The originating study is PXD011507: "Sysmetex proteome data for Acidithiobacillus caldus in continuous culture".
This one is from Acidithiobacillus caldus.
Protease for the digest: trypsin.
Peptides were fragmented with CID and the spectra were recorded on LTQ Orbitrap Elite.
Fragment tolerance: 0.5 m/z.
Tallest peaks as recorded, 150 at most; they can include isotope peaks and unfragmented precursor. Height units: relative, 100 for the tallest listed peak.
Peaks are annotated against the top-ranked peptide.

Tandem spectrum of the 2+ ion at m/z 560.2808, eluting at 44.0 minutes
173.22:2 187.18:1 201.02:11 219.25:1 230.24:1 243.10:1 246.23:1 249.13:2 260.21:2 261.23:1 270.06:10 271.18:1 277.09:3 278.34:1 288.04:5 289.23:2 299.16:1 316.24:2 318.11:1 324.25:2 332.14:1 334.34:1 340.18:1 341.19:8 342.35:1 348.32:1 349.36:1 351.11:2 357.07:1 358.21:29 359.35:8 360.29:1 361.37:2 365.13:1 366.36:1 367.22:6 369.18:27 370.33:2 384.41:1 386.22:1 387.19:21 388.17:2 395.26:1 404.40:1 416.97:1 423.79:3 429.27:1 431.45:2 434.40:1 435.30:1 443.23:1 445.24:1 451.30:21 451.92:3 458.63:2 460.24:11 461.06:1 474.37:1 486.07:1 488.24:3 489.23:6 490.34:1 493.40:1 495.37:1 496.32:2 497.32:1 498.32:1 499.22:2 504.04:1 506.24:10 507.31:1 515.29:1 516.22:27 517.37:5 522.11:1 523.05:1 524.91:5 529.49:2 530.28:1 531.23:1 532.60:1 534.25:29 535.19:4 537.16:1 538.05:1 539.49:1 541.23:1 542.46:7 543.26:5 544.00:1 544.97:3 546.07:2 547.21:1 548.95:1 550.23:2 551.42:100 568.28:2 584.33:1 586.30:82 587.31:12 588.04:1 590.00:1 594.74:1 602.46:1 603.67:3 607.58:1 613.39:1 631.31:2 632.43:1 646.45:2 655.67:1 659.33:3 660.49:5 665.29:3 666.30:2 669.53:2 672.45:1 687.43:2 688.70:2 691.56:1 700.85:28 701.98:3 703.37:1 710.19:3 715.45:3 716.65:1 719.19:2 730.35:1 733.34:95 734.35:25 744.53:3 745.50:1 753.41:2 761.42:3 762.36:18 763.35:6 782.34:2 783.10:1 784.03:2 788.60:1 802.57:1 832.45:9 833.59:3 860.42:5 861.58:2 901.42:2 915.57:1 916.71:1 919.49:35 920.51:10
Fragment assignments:
201.02: b2
270.06: b3-H2O
288.04: b3
341.19: y4-NH3
358.21: y4
359.35: y4 iso1
367.22: y7^2
369.18: b4-H2O
370.33: b4-H2O iso1
387.19: b4
388.17: b4 iso1
451.30: y9-H2O^2
460.24: y9^2
489.23: y5
490.34: y5 iso1
506.24: a5
516.22: b5-H2O
517.37: b5-H2O iso1
534.25: b5
535.19: b5 iso1
551.42: prec-H2O^2
586.30: y6
587.31: y6 iso1
631.31: b6
632.43: b6 iso1
733.34: y7
734.35: y7 iso1
762.36: b7
763.35: b7 iso1
832.45: y8
833.59: y8 iso1
919.49: y9
920.51: y9 iso1
Top hit: AESVFPMPGGK
Est. probability: 0.99
Molecular formula: C50H78N12O15S | Mass error: +3.6 ppm | Matched intensity: 75% | Cleavages seen: 6 of 10 | Protein: Peroxiredoxin (BAE27_10175, A0A1E7YLH9) | Position in protein: 57-67 | Stretches of unproven order: A1-E2, P8-K11